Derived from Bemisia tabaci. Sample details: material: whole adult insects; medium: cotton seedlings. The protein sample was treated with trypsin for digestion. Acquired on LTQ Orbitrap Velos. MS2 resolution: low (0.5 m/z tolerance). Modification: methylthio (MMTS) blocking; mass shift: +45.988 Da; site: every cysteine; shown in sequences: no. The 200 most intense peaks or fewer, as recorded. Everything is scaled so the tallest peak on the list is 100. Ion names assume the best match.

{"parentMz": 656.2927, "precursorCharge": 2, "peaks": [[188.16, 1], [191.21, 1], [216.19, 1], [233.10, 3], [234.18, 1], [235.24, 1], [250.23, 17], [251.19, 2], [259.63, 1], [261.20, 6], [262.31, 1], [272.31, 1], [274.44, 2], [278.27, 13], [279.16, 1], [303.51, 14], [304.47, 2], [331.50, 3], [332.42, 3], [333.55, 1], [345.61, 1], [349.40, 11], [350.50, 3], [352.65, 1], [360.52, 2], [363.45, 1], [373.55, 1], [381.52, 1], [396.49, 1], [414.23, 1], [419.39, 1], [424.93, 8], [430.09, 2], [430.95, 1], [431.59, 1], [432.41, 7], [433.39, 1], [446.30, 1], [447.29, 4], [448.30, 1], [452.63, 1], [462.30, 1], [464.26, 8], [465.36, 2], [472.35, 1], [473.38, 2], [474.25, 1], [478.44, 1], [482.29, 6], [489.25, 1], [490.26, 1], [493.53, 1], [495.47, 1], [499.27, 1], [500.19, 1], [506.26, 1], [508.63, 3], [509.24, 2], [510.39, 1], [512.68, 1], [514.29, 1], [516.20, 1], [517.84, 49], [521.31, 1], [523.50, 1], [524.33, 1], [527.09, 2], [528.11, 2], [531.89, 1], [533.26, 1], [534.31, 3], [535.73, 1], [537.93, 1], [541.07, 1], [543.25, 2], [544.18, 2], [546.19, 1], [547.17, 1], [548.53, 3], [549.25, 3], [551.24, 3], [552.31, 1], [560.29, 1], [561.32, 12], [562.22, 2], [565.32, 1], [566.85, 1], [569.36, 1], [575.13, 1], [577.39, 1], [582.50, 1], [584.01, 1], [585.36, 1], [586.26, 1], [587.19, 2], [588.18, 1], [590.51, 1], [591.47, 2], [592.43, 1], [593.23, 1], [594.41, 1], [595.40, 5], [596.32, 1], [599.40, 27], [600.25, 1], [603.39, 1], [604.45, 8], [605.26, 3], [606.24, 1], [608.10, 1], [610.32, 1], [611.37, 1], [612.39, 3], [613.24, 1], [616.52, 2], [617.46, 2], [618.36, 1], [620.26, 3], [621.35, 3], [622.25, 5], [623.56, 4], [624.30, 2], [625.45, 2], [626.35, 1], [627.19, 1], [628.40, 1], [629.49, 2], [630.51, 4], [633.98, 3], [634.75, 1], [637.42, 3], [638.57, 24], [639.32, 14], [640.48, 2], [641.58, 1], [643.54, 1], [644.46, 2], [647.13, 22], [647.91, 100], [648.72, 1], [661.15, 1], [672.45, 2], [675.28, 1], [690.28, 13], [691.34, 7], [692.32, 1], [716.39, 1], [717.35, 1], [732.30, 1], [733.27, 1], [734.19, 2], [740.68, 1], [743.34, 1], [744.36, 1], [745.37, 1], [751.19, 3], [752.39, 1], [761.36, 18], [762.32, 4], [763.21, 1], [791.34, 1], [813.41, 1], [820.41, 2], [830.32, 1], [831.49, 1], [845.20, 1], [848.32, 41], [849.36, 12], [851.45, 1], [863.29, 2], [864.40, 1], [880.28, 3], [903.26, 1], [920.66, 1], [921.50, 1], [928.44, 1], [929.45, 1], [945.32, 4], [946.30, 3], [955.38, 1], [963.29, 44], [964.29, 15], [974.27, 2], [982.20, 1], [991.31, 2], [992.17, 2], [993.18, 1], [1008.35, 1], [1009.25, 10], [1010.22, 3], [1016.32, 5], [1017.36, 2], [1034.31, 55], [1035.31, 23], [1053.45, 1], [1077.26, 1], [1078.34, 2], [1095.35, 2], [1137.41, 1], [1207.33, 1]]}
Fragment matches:
ion	m/z
y2	303.51
y3	432.41
y4	561.32
y5	690.28
y6	761.36
y7	848.32
y7^2+	424.93
y8	963.29
y8^2+	482.29
y9	1034.31
y9^2+	517.84
y10^2+	599.40
b2	278.27
b3	349.40
b4	464.26
b5	551.24
b6	622.25
b7	751.19
b8	880.28
b9	1009.25
y4-H2O	543.25
b2-NH3	261.20
b4-NH3	447.29
b5-NH3	534.31
b8-NH3	863.29
a2	250.23
p-H2O^2+	647.13
b3 isotope	350.50
y3 isotope	433.39
b4-NH3 isotope	448.30
b4 isotope	465.36
b5 isotope	552.31
y4 isotope	562.22
y5 isotope	691.34
b7 isotope	752.39
y6 isotope	762.32
y7 isotope	849.36
b8-NH3 isotope	864.40
y8 isotope	964.29
b9 isotope	1010.22
y9 isotope	1035.31
Best candidate: NYADSAEEEKR
Certainty: confident, 99%
Formula: C53H82N16O23; Error: -2.3 ppm; Explained intensity: 57%; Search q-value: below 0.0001; Source protein: Cathepsin propeptide inhibitor domain-containing protein (BEMITA_LOCUS4828, A0A9P0A759); Residues: 43-53